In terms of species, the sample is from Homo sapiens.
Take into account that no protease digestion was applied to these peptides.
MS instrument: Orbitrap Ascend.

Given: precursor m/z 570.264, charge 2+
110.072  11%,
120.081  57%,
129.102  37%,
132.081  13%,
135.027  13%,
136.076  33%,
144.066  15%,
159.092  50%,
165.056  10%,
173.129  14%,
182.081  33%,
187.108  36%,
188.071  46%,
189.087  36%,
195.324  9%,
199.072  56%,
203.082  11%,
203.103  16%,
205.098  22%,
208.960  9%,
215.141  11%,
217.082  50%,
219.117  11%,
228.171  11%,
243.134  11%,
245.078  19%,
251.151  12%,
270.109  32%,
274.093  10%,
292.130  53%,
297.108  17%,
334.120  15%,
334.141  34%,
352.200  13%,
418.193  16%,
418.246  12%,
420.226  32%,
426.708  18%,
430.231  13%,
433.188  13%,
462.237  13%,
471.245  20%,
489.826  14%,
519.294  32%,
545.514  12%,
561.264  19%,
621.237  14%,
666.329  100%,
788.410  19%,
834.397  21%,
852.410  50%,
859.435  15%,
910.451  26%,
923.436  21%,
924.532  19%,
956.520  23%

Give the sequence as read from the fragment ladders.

The precursor's neutral mass is 1138.513 Da, given m/z 570.264 and charge 2+.

Reading from the C-terminal end, the y series starts at water plus a proton (19.018):
y1 205.098: +186.080 = W
y2 292.130: +87.032 = S
y3 420.226: +128.096 = K
y4 519.294: +99.068 = V
y5 666.329: +147.035 = M(+15.99)
y6 852.410: +186.081 = W
Taking the last y ion from MH+ leaves 287.11 = a gap that may be T + W (this step gives no order)

b ions in order from the N-terminus, measured from a proton (1.007):
b2 217.082: +216.075 = a gap that may be C + L/I, or D + T, or E + S (this step gives no order)
b(n) 621.237: +404.155 = a gap that this step does not resolve

Given the precursor mass, the b ion at 217.082 and the y ion at 852.410 break bonds that are 71.04 apart: A

From these steps alone: {216.075}AWM(+15.99)VKSW.

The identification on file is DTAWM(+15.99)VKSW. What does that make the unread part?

216.075 Da is DT, whose residues add up to 216.075.
The whole peptide comes to 1138.512 Da, against 1138.513 measured.

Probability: 99%
Peak assignments: W immonium = 159.09; a2 = 189.09; b2-H2O = 199.07; y1 = 205.10; b2 = 217.08; VK internal = 228.17; b3-H2O = 270.11; y2 = 292.13; WM(+15.99) internal = 334.12; y6-NH3++ = 418.19; y3 = 420.23; y6++ = 426.71; M(+15.99)VKS internal = 462.24; y4 = 519.29; precursor-H2O++ = 561.26; b5 = 621.24; y5 = 666.33; y6-CH4SO = 788.41; y6-H2O = 834.40; y6 = 852.41